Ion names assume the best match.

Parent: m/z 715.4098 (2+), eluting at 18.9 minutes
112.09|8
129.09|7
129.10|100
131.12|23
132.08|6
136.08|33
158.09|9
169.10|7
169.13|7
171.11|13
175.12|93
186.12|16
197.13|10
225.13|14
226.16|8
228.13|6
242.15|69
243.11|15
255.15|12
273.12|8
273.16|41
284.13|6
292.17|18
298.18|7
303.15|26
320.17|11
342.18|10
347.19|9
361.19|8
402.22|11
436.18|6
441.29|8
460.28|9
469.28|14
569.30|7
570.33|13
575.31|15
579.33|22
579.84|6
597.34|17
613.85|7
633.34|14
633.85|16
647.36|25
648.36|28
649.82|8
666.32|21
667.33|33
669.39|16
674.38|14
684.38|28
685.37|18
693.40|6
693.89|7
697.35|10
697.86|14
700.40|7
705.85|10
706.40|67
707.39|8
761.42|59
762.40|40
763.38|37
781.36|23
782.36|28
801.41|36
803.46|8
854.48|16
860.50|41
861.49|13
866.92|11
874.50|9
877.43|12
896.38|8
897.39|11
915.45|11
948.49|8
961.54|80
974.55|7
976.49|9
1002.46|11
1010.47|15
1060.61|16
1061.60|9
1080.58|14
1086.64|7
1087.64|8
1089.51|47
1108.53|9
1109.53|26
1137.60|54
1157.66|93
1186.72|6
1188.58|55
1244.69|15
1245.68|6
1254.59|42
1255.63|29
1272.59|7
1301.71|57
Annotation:
175.12: y1 +R
361.19: y3 +GE
575.31: y5 +TL
674.38: y6 +V
761.42: y7 +S
860.50: y8 +V
961.54: y9 +T
1060.61: y10 +V
1157.66: y11 +P
579.33: y11++
1244.69: y12 +S
1301.71: y13 +G
186.12: b2 +KG
273.16: b3 +S
469.28: b5 +PV
570.33: b6 +T
669.39: b7 +V
158.09: y1-NH3
613.85: y12-H2O++
169.10: b2-NH3
255.15: b3-H2O
706.40: precursor-H2O++
298.18: int. PVT
112.09: R-NH3 immonium
Rank 1: KGSPVTVSVTLGER 99%
Modifications: none
Chemical formula: C61H108N18O21
Monoisotopic mass: 1428.7936 Da
Precursor mass error: +8.0 ppm
Share of listed intensity explained: 35%
Cleavages seen: 11 of 13
From protein: Probable periplasmic serine endoprotease DegP-like (C3Y92_07075, A0A4P6HKI1)
Location: 351-364
Order not fixed by the main ion series: T10-L11, G12-E13
Another precursor seems to contribute: YRVLDDNVYDR, 2+, precursor 714.35. Ions: b2 320.17, b5 647.36, y5 666.32, y7 896.38, y9 1108.53

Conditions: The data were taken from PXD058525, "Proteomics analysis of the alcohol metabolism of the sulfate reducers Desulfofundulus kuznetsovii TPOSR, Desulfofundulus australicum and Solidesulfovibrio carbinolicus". Sample details: material: cells; genotype: wild type; treatment: electron donor: ethanol; dose: 20 mM; medium: sulfate basal medium with cobalt and vitamin B12; time: mid-exponential phase. Proteins were cut into peptides with trypsin. Spectra were acquired by HCD fragmentation; the instrument was Orbitrap Exploris 480.